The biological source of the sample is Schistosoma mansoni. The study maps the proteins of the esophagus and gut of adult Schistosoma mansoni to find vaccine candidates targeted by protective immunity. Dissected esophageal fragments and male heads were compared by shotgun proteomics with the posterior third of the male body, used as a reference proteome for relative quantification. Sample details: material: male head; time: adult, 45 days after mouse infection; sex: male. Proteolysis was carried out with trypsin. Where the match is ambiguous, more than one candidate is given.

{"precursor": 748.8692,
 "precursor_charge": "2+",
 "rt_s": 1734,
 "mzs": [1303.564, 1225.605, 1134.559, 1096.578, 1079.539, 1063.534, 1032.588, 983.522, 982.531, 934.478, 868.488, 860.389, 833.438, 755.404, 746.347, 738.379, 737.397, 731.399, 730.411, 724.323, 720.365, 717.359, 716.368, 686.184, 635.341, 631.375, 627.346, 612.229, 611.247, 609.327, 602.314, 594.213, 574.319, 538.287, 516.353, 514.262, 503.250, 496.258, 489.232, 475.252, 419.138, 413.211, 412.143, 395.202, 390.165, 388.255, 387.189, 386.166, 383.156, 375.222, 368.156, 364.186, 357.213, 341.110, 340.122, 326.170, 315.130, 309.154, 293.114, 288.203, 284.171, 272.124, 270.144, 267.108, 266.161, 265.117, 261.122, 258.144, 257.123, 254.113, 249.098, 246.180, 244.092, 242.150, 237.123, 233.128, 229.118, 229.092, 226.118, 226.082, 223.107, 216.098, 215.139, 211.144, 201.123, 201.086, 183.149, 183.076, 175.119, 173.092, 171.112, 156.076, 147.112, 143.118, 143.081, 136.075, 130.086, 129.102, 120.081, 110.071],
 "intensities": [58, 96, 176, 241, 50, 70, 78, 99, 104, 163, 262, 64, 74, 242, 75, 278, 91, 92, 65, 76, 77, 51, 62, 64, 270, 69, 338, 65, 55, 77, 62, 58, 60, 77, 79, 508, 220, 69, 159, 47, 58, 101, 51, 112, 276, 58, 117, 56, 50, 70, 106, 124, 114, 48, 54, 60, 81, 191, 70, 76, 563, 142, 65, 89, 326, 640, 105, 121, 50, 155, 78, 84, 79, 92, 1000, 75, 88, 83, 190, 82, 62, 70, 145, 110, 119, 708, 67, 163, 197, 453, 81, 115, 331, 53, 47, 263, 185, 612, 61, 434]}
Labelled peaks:
147.112	y1 +K
284.171	y2 +H
413.211	y3 +E
514.262	y4 +T
627.346	y5 +I
755.404	y6 +Q
868.488	y7 +L
982.531	y8 +N
1096.578	y9 +N
1225.605	y10 +E
201.086	b2 +EA
272.124	b3 +A
129.102	y1-H2O
130.086	y1-NH3
266.161	y2-H2O
395.202	y3-H2O
737.397	y6-H2O
738.379	y6-NH3
1079.539	y9-NH3
183.076	b2-H2O
254.113	b3-H2O
383.156	b4-H2O
611.247	b6-H2O
612.229	b6-NH3
724.323	b7-H2O
173.092	a2
315.130	internal AEN
368.156	internal TEH
386.166	internal AAEN
110.071	H immonium
Proposed peptide: EAAENNLQITEHK
Chance of being right: 99%
Could also be: none
Mods: none
Chemical formula: C62H101N19O24
Theoretical neutral mass: 1495.7267 Da
Precursor mass error: -1.9 ppm
Share of listed intensity explained: 46%
Backbone bonds with an ion: 11 of 12
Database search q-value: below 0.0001
Precursor neutral mass: 1495.724 Da
Stretches of unproven order: E1-A2
Likely co-fragmented peptide: TYVAETSDDKLQK [z=2] - b2 265.117, b3 364.186, y3 388.255, y4 516.353, y5 631.375, y7 833.438, y8 934.478, y10 1134.559